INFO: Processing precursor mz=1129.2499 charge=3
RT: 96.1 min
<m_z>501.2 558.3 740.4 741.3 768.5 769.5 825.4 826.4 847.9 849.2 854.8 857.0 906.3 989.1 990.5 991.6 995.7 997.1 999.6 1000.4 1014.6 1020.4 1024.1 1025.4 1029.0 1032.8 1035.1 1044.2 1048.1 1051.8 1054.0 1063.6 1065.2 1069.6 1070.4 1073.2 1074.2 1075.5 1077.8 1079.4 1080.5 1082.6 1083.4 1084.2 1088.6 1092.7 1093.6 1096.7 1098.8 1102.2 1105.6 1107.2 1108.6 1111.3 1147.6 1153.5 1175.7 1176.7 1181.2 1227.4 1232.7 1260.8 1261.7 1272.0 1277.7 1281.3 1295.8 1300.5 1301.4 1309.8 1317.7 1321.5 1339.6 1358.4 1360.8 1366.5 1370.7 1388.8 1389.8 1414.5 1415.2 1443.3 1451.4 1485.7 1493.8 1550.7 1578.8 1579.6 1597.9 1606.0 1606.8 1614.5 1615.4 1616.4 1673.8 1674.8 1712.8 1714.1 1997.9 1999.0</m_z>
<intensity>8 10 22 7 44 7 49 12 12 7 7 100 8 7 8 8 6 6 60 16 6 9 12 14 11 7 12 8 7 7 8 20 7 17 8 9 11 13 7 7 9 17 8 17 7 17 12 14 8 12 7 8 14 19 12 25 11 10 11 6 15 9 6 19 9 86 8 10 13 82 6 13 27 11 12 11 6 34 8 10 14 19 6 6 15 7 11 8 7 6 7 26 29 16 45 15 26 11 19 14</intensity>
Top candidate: [+229.1629]-GLTGPIGPP[+15.9949]GPAGAP[+15.9949]GDK[+229.1629]GEAGP[+15.9949]SGPP[+15.9949]GP[+15.9949]TGAR [doubtful] or [+229.1629]-GLTGPIGPP[+15.9949]GPAGAP[+15.9949]GDK[+229.1629]GEAGP[+15.9949]SGP[+15.9949]P[+15.9949]GPTGAR [doubtful] or [+229.1629]-GLTGPIGPP[+15.9949]GP[+15.9949]AGAP[+15.9949]GDK[+229.1629]GEAGPSGPP[+15.9949]GP[+15.9949]TGAR [doubtful]
Marked peaks for the first candidate:
y16	1712.8
y16^2	857.0
y19	1997.9
y19^2	999.6
y20^2	1035.1
y21^2	1063.6
y23^2	1147.6
y26^2	1281.3
y27^2	1309.8
y28^2	1366.5
y30^2	1443.3
y31^2	1493.8
y32^2	1550.7
b3	501.2
b4	558.3
b6	768.5
b7	825.4
b10	1092.7
b12	1260.8
b13	1317.7
b14	1388.8
b17	1673.8
b32^2	1606.8
y12-H2O	1080.5
y16-H2O^2	847.9
b14-H2O	1370.7
a6	740.4
a14	1360.8
y25^2 or a12	1232.7
b6 M+1	769.5
b7 M+1	826.4
b10 M+1	1093.6
b12 M+1	1261.7
b14 M+1	1389.8
b17 M+1	1674.8
y19 M+1	1999.0

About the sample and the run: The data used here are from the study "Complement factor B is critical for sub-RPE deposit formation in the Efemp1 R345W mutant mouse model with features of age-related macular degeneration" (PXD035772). Organism: Mus musculus. The protein sample was treated with trypsin for digestion. Which instrument and fragmentation? Orbitrap Fusion Lumos and CID. Fragment tolerance: 0.5 m/z.